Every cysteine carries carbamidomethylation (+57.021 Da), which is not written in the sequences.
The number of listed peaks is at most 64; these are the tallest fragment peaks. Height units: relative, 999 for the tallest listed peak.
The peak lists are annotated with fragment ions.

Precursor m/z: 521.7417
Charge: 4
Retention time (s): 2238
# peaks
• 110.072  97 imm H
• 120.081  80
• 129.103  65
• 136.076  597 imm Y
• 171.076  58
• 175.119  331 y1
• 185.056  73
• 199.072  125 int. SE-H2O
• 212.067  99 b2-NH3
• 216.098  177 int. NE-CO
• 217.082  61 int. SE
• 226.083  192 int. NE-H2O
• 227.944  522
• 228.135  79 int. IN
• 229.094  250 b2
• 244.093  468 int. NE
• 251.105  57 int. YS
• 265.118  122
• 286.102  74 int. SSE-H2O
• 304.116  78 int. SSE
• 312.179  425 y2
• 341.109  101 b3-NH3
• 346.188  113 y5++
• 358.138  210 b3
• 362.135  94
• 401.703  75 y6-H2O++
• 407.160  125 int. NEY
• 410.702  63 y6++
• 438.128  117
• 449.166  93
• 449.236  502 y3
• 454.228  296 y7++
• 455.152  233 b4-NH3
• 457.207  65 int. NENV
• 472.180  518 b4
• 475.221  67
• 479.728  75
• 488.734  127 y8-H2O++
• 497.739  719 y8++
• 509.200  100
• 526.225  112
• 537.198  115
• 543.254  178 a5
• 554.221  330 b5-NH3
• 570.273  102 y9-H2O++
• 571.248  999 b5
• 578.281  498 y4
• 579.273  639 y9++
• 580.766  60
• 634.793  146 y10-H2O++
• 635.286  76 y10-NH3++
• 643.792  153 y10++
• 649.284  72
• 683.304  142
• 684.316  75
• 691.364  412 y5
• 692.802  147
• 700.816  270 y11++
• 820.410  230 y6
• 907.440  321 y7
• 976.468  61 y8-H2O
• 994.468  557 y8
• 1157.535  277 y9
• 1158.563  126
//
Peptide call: NNENVINEYSSELEHHR
Probability: 99%
Alternatives: nothing close
Modified residues: none | Formula: C86H130N28O33 | Monoisotopic mass: 2082.9355 Da | Source protein: Fibrinogen beta chain (Fgb, G5BML3) | Position in protein: 151-167 | Residues the ladder does not order: none

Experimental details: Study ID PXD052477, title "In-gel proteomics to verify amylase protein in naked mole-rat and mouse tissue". Organisms in this study: Mus musculus and Heterocephalus glaber. Peptides were generated by digestion with trypsin. Instrument: Orbitrap Exploris 480 (fragmentation by HCD).